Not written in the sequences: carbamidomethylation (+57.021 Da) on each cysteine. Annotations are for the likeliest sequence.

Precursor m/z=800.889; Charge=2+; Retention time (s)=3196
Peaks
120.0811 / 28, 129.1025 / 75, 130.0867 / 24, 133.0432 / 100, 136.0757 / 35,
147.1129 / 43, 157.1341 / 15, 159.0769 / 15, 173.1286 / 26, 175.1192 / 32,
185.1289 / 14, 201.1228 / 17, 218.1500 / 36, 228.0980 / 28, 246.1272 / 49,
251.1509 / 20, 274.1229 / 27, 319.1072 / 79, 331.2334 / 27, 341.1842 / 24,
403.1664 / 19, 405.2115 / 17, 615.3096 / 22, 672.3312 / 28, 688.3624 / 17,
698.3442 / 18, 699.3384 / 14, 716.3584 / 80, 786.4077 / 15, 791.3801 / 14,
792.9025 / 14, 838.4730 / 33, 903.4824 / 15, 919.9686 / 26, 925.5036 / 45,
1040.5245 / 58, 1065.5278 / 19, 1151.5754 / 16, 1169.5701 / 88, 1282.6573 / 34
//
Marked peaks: 129.1025 (y1-H2O); 130.0867 (y1-NH3); 133.0432 (imm. C(cam)); 136.0757 (imm. Y); 147.1129 (y1); 157.1341 (internal-IA-CO); 159.0769 (b2); 185.1289 (internal-IA); 201.1228 (y2-NH3); 218.1500 (y2); 246.1272 (internal-CL-CO); 274.1229 (internal-CL); 319.1072 (b3); 331.2334 (y3); 403.1664 (internal-CLE); 838.4730 (y8); 925.5036 (y9); 1040.5245 (y10); 1169.5701 (y11); 1282.6573 (y12)
Call: SACLEDSGSYSIIAK, 90%
Mods: only the fixed ones
Share of listed intensity explained: 64%
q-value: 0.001
Precursor neutral mass: 1599.763 Da
Residues whose order the peaks leave open: S1-A2, G8-I12

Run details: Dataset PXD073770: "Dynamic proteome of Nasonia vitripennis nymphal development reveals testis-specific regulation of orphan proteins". The material is from Nasonia vitripennis. Digest: trypsin. The peptides were measured on Q Exactive HF.